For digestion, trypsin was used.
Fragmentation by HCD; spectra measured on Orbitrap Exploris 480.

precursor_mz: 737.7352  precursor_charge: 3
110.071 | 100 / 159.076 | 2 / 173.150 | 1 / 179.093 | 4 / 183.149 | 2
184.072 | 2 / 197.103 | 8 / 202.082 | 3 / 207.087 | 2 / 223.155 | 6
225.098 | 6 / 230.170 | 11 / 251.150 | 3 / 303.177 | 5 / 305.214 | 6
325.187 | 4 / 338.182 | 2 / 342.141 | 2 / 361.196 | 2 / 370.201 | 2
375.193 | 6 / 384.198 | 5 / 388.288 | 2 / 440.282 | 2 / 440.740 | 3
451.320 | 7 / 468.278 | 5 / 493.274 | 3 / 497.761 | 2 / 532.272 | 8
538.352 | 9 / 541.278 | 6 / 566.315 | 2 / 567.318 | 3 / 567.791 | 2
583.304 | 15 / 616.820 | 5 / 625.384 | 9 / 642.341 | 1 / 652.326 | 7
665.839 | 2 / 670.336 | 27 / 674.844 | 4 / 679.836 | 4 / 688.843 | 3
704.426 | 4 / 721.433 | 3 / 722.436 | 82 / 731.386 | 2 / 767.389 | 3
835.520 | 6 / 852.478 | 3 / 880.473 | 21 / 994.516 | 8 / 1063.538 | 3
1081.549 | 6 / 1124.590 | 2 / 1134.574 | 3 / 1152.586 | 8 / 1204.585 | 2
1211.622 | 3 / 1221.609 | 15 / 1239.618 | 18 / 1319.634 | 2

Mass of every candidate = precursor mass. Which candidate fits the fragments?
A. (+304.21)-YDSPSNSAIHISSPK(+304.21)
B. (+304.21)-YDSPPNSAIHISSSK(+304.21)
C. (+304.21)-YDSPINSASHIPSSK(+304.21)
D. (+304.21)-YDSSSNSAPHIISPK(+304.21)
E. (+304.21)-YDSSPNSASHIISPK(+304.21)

Answer: C
A count of matched b and y ions gives 9 for A, 7 for B, 15 for C, 4 for D and 4 for E.

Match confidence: confident, 99%
Matched peaks: 451.32 [y1+], 538.35 [y2+], 625.38 [y3+], 722.44 [y4+], 835.52 [y5+], 468.28 [b1+], 583.30 [b2+], 670.34 [b3+], 767.39 [b4+], 880.47 [b5+], 994.52 [b6+], 1081.55 [b7+], 1152.59 [b8+], 1239.62 [b9+], 688.84 [b10++], 704.43 [y4-H2O+], 652.33 [b3-H2O+], 1063.54 [b7-H2O+], 1134.57 [b8-H2O+], 1221.61 [b9-H2O+], 679.84 [b10-H2O++], 440.28 [a1+], 642.34 [a3+], 852.48 [a5+], 1124.59 [a8+], 1211.62 [a9+], 159.08 [internal SA], 184.07 [internal NS-H2O], 197.10 [internal SH-CO], 202.08 [internal NS], 207.09 [internal SH-H2O], 223.16 [internal HI-CO], 225.10 [internal SH], 251.15 [internal HI], 325.19 [internal PIN], 338.18 [internal SHI], 110.07 [immonium H], 305.21 [intact tag]